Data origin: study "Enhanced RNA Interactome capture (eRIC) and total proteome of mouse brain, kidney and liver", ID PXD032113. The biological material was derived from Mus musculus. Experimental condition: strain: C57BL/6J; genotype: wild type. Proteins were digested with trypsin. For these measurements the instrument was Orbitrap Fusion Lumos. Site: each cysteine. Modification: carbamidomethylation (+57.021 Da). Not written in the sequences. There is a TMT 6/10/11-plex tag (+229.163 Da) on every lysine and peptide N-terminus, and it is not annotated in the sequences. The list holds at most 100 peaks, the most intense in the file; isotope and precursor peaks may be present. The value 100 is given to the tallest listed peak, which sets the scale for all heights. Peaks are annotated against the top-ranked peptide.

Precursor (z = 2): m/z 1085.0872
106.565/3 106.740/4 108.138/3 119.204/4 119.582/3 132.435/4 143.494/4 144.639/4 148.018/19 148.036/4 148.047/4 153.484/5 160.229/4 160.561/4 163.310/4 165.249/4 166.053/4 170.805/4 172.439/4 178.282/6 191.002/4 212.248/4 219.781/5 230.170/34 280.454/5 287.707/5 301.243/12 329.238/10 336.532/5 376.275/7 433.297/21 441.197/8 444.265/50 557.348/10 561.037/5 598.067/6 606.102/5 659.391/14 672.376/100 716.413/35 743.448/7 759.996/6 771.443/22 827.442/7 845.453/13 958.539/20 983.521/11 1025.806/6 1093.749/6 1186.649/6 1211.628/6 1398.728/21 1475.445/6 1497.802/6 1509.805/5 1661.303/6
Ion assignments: 376.275 -> y1+ +K, 433.297 -> y2+ +G, 659.391 -> y4+ +PE, 716.413 -> y5+ +G, 845.453 -> y6+ +E, 958.539 -> y7+ +I, 1186.649 -> y9+ +LD, 1398.728 -> y11+ +PD, 1497.802 -> y12+ +V, 329.238 -> b1+ +V, 444.265 -> b2+ +D, 557.348 -> b3+ +I, 672.376 -> b4+ +D, 771.443 -> b5+ +V, 983.521 -> b7+ +PD, 1211.628 -> b9+ +LD, 827.442 -> y6-H2O+, 301.243 -> a1+, 743.448 -> a5+, 441.197 -> internal PDLD, 230.170 -> whole tag
Best match: VDIDVPDLDIEGPEGK
Est. probability: 99%
Modifications: only the fixed ones
Molecular formula: C90[13C]8H159N19[15N]2O33
Monoisotopic mass: 2168.1618 Da
Error: -0.9 ppm
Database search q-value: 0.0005
From protein: AHNAK nucleoprotein (Ahnak, E9Q616)
Organism: Mus musculus
Stretches of unproven order: P6-D7, L8-D9, P13-E14